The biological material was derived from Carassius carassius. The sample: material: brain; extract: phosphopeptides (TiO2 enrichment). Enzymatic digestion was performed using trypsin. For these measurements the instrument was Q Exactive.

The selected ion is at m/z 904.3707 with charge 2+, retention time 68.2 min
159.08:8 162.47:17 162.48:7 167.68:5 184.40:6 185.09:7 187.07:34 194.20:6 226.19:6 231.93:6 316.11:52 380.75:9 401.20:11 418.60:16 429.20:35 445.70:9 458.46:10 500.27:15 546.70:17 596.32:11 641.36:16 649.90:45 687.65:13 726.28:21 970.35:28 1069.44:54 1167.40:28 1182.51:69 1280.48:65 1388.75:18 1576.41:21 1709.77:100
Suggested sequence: GEELVLVEDHDRDS[Phospho]D (confident)
Chemical formula: C70H111N20O34P
Theoretical neutral mass: 1806.7309 Da
Intensity explained: 48%
Bond coverage: 5 of 14
Observed mass: 1806.727 Da
What each peak is: a2 159.08, b2 187.07, b3 316.11, a4 401.20, b4 429.20, b6 641.36, y6-H3PO4 726.28, y8-H3PO4 970.35, y9 1167.40, y10-H3PO4 1182.51, y10 1280.48